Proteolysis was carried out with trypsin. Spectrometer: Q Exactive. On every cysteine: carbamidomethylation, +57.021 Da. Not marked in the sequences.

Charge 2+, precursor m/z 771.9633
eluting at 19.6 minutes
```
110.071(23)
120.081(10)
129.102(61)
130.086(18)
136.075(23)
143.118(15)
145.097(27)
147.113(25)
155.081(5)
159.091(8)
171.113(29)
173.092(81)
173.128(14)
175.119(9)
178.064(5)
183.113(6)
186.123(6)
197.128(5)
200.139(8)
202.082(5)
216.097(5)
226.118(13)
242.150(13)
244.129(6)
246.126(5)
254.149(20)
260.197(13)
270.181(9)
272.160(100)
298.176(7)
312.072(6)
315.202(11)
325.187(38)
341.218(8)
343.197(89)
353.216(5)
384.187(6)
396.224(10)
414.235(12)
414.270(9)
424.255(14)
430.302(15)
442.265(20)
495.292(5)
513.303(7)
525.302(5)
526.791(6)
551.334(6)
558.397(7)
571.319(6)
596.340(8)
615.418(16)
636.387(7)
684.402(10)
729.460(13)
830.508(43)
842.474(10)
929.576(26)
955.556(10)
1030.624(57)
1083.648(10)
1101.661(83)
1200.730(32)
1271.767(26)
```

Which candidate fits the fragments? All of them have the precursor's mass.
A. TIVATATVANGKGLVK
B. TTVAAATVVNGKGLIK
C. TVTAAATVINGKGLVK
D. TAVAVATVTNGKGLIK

D

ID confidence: 99%
Peaks accounted for: [(147.113, "y1+"), (260.197, "y2+"), (430.302, "y4+"), (558.397, "y5+"), (615.418, "y6+"), (729.460, "y7+"), (830.508, "y8+"), (929.576, "y9+"), (1030.624, "y10+"), (1101.661, "y11+"), (551.334, "y11++"), (1200.730, "y12+"), (1271.767, "y13+"), (636.387, "y13++"), (173.092, "b2+"), (272.160, "b3+"), (343.197, "b4+"), (442.265, "b5+"), (513.303, "b6+"), (129.102, "y1-H2O+"), (130.086, "y1-NH3+"), (1083.648, "y11-H2O+"), (155.081, "b2-H2O+"), (254.149, "b3-H2O+"), (325.187, "b4-H2O+"), (424.255, "b5-H2O+"), (495.292, "b6-H2O+"), (596.340, "b7-H2O+"), (145.097, "a2+"), (315.202, "a4+"), (414.270, "a5+"), (143.118, "internal-AV-CO"), (171.113, "internal-AV"), (186.123, "internal-GK"), (216.097, "internal-TN"), (242.150, "internal-AVA"), (270.181, "internal-VAV"), (341.218, "internal-AVAV")]